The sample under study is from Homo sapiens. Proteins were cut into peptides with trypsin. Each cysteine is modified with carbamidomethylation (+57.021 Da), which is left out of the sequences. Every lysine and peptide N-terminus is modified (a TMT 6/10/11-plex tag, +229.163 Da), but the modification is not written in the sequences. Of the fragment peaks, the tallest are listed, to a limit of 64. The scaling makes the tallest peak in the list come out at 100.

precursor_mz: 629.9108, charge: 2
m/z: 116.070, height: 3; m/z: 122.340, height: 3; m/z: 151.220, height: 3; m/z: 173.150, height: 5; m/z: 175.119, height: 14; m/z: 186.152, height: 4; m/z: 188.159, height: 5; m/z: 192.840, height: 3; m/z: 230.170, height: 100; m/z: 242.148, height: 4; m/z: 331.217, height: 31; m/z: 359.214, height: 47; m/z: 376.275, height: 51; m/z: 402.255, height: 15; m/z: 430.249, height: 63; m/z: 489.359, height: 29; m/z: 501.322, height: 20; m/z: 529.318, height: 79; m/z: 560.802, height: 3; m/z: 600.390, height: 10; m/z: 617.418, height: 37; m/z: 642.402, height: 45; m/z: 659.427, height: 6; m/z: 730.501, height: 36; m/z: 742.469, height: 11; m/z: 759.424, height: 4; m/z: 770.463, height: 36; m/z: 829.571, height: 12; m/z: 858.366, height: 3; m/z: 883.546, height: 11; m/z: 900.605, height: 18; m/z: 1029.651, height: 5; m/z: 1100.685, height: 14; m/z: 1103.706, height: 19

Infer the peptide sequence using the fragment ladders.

For precursor m/z 629.9108 and charge 2+: neutral mass 1257.807 Da.

Start at 19.018 (water plus a proton) and follow the y series from the C-terminus:
y1 376.275: +357.257 = K(+229.16)
y2 489.359: +113.084 = L/I
y3 617.418: +128.059 = Q
y4 730.501: +113.083 = L/I
y5 829.571: +99.070 = V
y6 900.605: +71.034 = A
From the last y ion to the intact peptide (MH+): 358.21 = E with the terminal +229.16

b series, N-terminal end first, starting from the mass of a proton (1.007):
b1 359.214: +358.207 = E with the terminal +229.16
b2 430.249: +71.035 = A
b3 529.318: +99.069 = V
b4 642.402: +113.084 = L/I
b5 770.463: +128.061 = Q
b6 883.546: +113.083 = L/I
What is left from the last b ion to MH+ less water: 357.26 = K(+229.16)

The matching peptide is EAVIQLK; 1257.806 Da is its calculated mass. Telling L from I takes more than these masses.

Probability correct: 0.99
Ion assignments: cleaved tag (230.170), internal IQ (242.148), a1 (331.217), b1 (359.214), y1 (376.275), a2 (402.255), b2 (430.249), y2 (489.359), a3 (501.322), b3 (529.318), y3-NH3 (600.390), y3 (617.418), b4 (642.402), y4 (730.501), a5 (742.469), b5 (770.463), y5 (829.571), b6 (883.546), y6 (900.605)